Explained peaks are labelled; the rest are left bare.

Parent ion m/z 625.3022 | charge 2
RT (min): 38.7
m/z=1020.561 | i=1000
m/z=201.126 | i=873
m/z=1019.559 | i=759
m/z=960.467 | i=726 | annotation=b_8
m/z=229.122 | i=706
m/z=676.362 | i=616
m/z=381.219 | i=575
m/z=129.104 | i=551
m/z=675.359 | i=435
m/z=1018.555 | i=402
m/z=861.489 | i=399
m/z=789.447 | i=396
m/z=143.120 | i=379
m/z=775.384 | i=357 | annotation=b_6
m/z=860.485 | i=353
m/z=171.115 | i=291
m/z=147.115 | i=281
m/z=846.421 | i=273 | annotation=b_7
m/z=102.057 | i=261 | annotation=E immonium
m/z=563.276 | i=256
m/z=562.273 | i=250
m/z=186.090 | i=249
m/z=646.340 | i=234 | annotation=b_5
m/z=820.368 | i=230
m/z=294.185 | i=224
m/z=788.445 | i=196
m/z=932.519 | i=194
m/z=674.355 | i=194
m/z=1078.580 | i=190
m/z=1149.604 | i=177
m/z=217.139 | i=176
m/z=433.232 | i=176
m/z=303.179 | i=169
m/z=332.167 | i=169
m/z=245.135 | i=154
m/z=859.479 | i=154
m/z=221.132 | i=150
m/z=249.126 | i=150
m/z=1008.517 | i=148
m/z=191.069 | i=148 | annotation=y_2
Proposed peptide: REFNVEANVGD
Estimated confidence: probable, 90%
Chemical formula: C52H80N16O20
Theoretical neutral mass: 1248.5735 Da
Mass error: +13.1 ppm
Matched intensity: 15%
Bonds covered: 5 of 10
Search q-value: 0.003
Protein: Elongation factor G (fusA, A0A1D2JVD7)
Position in protein: 465-475
Taxon: Brochothrix thermosphacta
Neutral mass: 1248.590 Da
Termini: one end was not made by the enzyme

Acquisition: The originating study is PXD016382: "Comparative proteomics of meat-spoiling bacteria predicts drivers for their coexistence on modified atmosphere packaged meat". Proteolysis: trypsin. The spectra come from Q Exactive HF-X, and fragmentation was by HCD.